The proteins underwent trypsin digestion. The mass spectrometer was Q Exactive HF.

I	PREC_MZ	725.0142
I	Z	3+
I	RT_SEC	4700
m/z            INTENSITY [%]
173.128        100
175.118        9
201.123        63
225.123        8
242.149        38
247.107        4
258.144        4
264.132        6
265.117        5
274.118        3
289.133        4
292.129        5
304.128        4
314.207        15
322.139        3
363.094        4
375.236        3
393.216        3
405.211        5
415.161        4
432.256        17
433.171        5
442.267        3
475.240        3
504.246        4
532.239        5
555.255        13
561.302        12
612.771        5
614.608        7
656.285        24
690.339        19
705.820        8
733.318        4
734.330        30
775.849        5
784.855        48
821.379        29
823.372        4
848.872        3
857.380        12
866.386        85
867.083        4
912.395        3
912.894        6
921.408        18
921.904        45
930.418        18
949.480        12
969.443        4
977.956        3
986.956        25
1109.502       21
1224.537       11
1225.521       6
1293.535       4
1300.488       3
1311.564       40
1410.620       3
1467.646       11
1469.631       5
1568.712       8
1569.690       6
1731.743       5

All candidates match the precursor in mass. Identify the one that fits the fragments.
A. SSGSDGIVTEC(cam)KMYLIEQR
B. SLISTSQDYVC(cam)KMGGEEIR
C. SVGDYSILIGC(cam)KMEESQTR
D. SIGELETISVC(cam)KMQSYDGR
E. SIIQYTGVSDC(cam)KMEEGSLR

Result: E, SIIQYTGVSDC(cam)KMEEGSLR.

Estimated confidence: very strong
Matched peaks:
- y1+, 175.118
- y3+, 375.236
- y4+, 432.256
- y5+, 561.302
- y6+, 690.339
- y7+, 821.379
- y8++, 475.240
- y9+, 1109.502
- y9++, 555.255
- y10++, 612.771
- y11+, 1311.564
- y11++, 656.285
- y12+, 1410.620
- y12++, 705.820
- y13+, 1467.646
- y13++, 734.330
- y14+, 1568.712
- y14++, 784.855
- y15+, 1731.743
- y15++, 866.386
- y16++, 930.418
- y17++, 986.956
- b2+, 201.123
- b3+, 314.207
- b4+, 442.267
- b11+, 1224.537
- y11-H2O+, 1293.535
- y14-H2O++, 775.849
- y15-H2O++, 857.380
- y16-H2O++, 921.408
- y16-NH3++, 921.904
- y17-H2O++, 977.956
- a2+, 173.128
- internal IQ, 242.149
- internal YT-H2O, 247.107
- internal TGV, 258.144
- internal QY-CO, 264.132
- internal YT, 265.117
- internal C(cam)K, 289.133
- internal QY, 292.129
- internal YTG-H2O, 304.128
- internal YTG, 322.139
- internal SDC(cam), 363.094
- internal IQY, 405.211